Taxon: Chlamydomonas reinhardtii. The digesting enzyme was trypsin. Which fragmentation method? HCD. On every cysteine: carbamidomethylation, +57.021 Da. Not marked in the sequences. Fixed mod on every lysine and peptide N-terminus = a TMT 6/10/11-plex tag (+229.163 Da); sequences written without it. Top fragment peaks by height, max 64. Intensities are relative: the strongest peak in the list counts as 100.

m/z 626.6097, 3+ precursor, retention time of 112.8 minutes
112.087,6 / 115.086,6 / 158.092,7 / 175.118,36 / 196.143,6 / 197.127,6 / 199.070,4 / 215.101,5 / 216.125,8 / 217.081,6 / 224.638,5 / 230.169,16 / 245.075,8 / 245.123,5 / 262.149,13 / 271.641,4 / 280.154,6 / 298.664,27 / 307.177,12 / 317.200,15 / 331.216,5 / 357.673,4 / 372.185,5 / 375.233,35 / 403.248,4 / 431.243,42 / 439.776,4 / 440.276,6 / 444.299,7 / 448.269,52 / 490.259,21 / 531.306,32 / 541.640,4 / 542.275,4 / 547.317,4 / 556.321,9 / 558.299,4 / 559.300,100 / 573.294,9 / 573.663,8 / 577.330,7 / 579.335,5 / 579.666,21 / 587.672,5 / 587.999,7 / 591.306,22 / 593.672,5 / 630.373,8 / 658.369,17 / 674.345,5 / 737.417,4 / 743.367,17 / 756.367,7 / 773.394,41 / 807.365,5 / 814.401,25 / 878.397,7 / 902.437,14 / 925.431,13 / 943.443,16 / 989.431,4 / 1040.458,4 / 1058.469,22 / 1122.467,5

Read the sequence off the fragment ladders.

Precursor m/z = 626.6097, charge = 3+, neutral mass = 1876.807 Da.

y ladder (C-terminus first), start = water + proton (19.018):
y1 175.118: +156.100 = R
y2 262.149: +87.031 = S
y3 375.233: +113.084 = L/I
y4 490.259: +115.026 = D
y5 591.306: +101.047 = T
Subtracting the last y ion from MH+: 1286.51 = an unassigned stretch

b series | from N-terminus | start H+ (1.007):
b1 317.200: +316.193 = S with the terminal +229.16
b2 431.243: +114.043 = N
b3 559.300: +128.057 = Q
b4 658.369: +99.069 = V
b5 773.394: +115.025 = D
b6 902.437: +129.043 = E

Across the two ladders, b 902.437 to the complement of y 591.306: 385.08 = an unassigned stretch

The steps fix SNQVDE[385.08 Da]TDLSR, where a mass stands for residues that they leave open. Each L may be isoleucine.

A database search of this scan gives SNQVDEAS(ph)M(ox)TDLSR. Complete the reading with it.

Gap 385.08 -> AS(ph)M(ox) (385.071)
The whole peptide comes to 1876.808 Da, against 1876.807 measured.

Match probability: 0.95
Not ruled out: SNQVDEASM(ox)T(ph)DLSR (confidence 0.05)
Assignments (top candidate): 175.118 -> y1, 262.149 -> y2, 375.233 -> y3, 490.259 -> y4, 591.306 -> y5, 317.200 -> b1, 431.243 -> b2, 559.300 -> b3, 658.369 -> b4, 773.394 -> b5, 902.437 -> b6, 158.092 -> y1-NH3, 245.123 -> y2-NH3, 573.294 -> y5-H2O, 674.345 -> y6-CH4SO, 807.365 -> y7-H3PO4, 878.397 -> y8-H3PO4, 542.275 -> b3-NH3, 756.367 -> b5-NH3, 1122.467 -> b8-H2O, 403.248 -> a2, 531.306 -> a3, 630.373 -> a4, 199.070 -> int. TD-H2O, 215.101 -> int. VD, 217.081 -> int. TD, 245.075 -> int. DE, 112.087 -> imm. R-NH3, 230.169 -> cleaved tag